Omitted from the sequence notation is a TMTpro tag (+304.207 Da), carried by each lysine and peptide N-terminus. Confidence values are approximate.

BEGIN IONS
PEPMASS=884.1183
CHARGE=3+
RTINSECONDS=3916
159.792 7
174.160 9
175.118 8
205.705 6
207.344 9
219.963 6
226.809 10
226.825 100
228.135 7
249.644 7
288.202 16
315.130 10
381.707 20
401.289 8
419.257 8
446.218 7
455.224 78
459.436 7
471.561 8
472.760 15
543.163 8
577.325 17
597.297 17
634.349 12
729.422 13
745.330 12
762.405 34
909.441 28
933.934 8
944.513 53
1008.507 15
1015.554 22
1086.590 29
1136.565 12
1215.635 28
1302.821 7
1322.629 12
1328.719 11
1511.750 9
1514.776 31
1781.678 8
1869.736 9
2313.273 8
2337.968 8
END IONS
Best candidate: NASGQM[Oxidation]VQGEIEAASQQEAIIR
Estimated confidence: 99%
Theoretical neutral mass: 2649.3353 Da | Precursor error: -0.8 ppm | Matched intensity: 51% | Cleavages seen: 16 of 21 | Protein: PilC bacterial type II secretion system protein (pilC, Q6MMW2) | Location: 10-31 | Residues whose order the peaks leave open: A2-S3, G9-E10, S15-Q16, Q17-A19
Interpreted peaks:
- y1, 175.12
- VQ internal, 228.14
- y2, 288.20
- QGE internal, 315.13
- y3, 401.29
- b1, 419.26
- y8++, 472.76
- b3, 577.33
- b4, 634.35
- y6, 729.42
- b5, 762.41
- b6, 909.44
- y8, 944.51
- b7, 1008.51
- y9, 1015.55
- y10, 1086.59
- b8, 1136.57
- y11, 1215.64
- b10, 1322.63
- y12, 1328.72
- y14, 1514.78

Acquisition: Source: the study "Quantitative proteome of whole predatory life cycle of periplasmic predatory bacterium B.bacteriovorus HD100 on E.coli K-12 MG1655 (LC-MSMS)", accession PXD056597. The sample was prepared from Bdellovibrio bacteriovorus HD100. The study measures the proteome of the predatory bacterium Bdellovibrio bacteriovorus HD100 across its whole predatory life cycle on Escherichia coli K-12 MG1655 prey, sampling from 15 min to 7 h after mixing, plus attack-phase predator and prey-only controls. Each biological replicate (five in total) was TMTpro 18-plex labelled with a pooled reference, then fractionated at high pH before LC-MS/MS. Protease used: trypsin. Instrument: Orbitrap Fusion Lumos.